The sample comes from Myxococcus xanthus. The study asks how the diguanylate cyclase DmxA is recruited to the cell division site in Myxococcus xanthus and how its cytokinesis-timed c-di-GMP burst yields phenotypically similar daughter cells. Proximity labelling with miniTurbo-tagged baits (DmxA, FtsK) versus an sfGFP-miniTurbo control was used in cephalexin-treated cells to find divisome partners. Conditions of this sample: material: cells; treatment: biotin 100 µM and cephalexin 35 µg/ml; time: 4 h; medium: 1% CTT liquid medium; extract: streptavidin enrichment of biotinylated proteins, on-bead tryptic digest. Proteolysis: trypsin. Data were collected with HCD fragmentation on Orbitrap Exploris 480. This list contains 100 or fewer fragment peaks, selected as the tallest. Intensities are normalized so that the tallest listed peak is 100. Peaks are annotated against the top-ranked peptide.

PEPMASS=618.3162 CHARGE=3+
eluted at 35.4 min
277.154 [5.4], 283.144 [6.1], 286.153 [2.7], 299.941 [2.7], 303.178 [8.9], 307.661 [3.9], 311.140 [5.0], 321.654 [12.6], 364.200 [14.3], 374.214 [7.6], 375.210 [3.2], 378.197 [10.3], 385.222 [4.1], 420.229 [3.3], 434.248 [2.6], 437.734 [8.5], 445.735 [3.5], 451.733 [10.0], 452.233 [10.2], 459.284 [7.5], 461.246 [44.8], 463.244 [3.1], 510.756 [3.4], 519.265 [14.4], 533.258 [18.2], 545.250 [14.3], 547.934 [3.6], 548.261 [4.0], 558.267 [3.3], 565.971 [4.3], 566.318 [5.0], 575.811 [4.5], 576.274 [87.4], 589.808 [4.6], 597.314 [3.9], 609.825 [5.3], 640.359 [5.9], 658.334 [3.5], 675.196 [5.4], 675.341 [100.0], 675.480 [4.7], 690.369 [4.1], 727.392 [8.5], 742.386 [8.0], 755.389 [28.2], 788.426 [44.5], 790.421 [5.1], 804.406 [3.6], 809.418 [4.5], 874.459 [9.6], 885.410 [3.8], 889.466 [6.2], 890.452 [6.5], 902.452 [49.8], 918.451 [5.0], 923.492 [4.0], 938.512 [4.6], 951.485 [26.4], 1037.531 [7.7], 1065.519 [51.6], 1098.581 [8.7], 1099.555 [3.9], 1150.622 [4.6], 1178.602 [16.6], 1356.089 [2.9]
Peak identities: 303.178 is y3 +GAR, 374.214 is y4 +A, 461.246 is y5 +S, 576.274 is y6 +D, 675.341 is y7 +V, 788.426 is y8 +L, 951.485 is y9 +Y, 385.222 is b3 +DLR, 545.250 is b4 +C[Carbamidomethyl], 321.654 is b5 2+ +P, 755.389 is b6 +L, 378.197 is b6 2+, 902.452 is b7 +F, 451.733 is b7 2+, 1065.519 is b8 +Y, 533.258 is b8 2+, 1178.602 is b9 +L, 589.808 is b9 2+, 804.406 is b14 2+, 286.153 is y3-NH3, 558.267 is y6-H2O, 597.314 is y11-H2O 2+, 727.392 is a6, 874.459 is a7, 1037.531 is a8, 277.154 is internal-YL, 283.144 is internal-FY-CO, 311.140 is internal-FY, 452.233 is b7 2+ 13C
Peptide: DLRC[Carbamidomethyl]PLFYLVDSAGAR (near certain)
PTMs: carbamidomethylation on C4; Intensity explained: 76%; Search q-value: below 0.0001; Precursor neutral mass: 1851.927 Da; Order not fixed by the main ion series: D1-R3, A15-R16